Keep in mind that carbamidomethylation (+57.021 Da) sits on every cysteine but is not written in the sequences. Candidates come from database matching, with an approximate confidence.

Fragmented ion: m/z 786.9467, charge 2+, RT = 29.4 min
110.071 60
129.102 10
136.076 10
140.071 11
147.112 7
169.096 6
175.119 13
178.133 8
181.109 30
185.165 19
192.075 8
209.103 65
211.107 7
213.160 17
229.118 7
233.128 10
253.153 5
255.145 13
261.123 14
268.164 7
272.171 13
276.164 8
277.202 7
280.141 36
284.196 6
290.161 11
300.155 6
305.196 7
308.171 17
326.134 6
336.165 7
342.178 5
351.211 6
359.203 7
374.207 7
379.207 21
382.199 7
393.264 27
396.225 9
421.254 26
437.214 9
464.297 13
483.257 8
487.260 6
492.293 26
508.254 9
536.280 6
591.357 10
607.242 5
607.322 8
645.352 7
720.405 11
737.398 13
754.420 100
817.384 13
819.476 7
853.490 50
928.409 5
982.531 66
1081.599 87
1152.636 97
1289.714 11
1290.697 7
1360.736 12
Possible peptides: {"IVAHAVEVPAVQSPR": "high, 99%"}
Mods: none
Chemical formula: C70H117N21O20
Calculated mass: 1571.8784 Da
Precursor error: +0.3 ppm
Neutral mass: 1571.879 Da
Residues the ladder does not order: I1-V2, P9-V11
Peaks accounted for:
110.071 60 imm H
129.102 10 ?
136.076 10 ?
140.071 11 ?
147.112 7 ?
169.096 6 internal PA
175.119 13 y1
178.133 8 ?
181.109 30 internal AH-CO
185.165 19 a2
192.075 8 ?
209.103 65 internal AH
211.107 7 internal VE-H2O
213.160 17 b2
229.118 7 internal VE
233.128 10 ?
253.153 5 ?
255.145 13 y2-NH3
261.123 14 ?
268.164 7 internal VPA
272.171 13 y2
276.164 8 ?
277.202 7 ?
280.141 36 internal AHA
284.196 6 b3
290.161 11 ?
300.155 6 internal AVE
305.196 7 ?
308.171 17 internal VAH
326.134 6 ?
336.165 7 ?
342.178 5 y3-NH3
351.211 6 ?
359.203 7 y3
374.207 7 ?
379.207 21 internal VAHA
382.199 7 ?
393.264 27 a4
396.225 9 internal PAVQ
421.254 26 b4
437.214 9 internal HAVE
464.297 13 a5
483.257 8 y9-NH3++
487.260 6 y4
492.293 26 b5
508.254 9 ?
536.280 6 ?
591.357 10 b6
607.242 5 ?
607.322 8 ?
645.352 7 y12++
720.405 11 b7
737.398 13 y7-NH3
754.420 100 y7
817.384 13 ?
819.476 7 b8
853.490 50 y8
928.409 5 ?
982.531 66 y9
1081.599 87 y10
1152.636 97 y11
1289.714 11 y12
1290.697 7 ?
1360.736 12 y13

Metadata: Recorded for this sample: run type: standard. Fragmentation was done with HCD. Sample: chemically synthesised peptides.